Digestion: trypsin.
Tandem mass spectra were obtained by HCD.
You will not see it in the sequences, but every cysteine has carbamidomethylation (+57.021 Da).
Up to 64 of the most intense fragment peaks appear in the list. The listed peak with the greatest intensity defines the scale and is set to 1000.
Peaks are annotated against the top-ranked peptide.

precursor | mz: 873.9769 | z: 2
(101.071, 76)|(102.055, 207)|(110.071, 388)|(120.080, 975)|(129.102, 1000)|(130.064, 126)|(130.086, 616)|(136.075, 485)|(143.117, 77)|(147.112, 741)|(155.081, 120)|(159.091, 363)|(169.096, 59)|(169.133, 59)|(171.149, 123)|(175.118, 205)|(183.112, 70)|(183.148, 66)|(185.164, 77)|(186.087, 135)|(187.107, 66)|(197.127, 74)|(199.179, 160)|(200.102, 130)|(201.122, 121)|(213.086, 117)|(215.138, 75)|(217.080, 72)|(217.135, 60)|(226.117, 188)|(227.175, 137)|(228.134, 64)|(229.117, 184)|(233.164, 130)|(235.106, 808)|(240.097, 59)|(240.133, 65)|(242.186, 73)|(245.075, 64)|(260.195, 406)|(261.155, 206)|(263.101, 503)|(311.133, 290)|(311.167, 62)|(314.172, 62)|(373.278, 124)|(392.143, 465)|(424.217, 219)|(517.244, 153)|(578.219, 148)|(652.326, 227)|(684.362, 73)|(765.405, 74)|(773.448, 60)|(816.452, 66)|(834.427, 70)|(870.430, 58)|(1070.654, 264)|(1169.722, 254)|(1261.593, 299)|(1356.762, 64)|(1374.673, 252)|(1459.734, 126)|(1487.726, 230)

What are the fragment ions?
147.11: y1 +K; 260.20: y2 +L; 373.28: y3 +L; 1070.65: y9; 1169.72: y10 +V; 816.45: y13(2+) +FEW; 263.10: b2 +N[Deamidated]F; 392.14: b3 +E; 578.22: b4 +W; 517.24: b8(2+); 1261.59: b10 +VE; 1374.67: b11 +L; 1487.73: b12 +L; 129.10: y1-H2O; 130.09: y1-NH3; 242.19: y2-H2O; 235.11: a2; 199.18: LL-CO internal; 201.12: VE-CO internal; 227.18: LL internal; 229.12: VE internal; 102.06: imm. E; 120.08: imm. F; 159.09: imm. W

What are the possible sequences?
N[Deamidated]FEWVAERVELLLK, 99%

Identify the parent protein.
Bifunctional phosphoribosylaminoimidazole carboxylase/phosphoribosylaminoimidazole succinocarboxamide synthetase (PAICS, P22234), residues 248 to 261.